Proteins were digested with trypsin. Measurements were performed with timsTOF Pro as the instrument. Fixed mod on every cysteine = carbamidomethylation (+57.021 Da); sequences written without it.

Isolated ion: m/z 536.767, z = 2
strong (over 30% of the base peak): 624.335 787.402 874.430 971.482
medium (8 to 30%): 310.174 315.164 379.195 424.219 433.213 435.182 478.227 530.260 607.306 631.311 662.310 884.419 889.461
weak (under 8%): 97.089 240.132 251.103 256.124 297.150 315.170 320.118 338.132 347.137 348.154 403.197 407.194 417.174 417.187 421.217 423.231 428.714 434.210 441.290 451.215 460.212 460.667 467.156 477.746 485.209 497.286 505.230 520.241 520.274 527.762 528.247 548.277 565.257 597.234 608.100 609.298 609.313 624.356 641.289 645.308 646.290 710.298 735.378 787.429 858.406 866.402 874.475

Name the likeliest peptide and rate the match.
TPSYSINYK [99%]

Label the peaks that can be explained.
y7 at 874.430 | y5 at 624.335 | y8 at 971.482 | y6 at 787.402 | y3 at 424.219 | int(PSYSIN) at 662.310 | b6-H2O at 631.311 | y2 at 310.174 | int(SIN) at 315.164 | int(YSIN) at 478.227 | y5-NH3 at 607.306 | y3-NH3 at 407.194 | y7-H2O(2+) at 428.714 | int(SYS) at 338.132 | int(PSY) at 348.154 | precursor-H2O(2+) at 527.762 | int(SY) at 251.103 | y4-NH3 at 520.274 | int(SYSI) at 451.215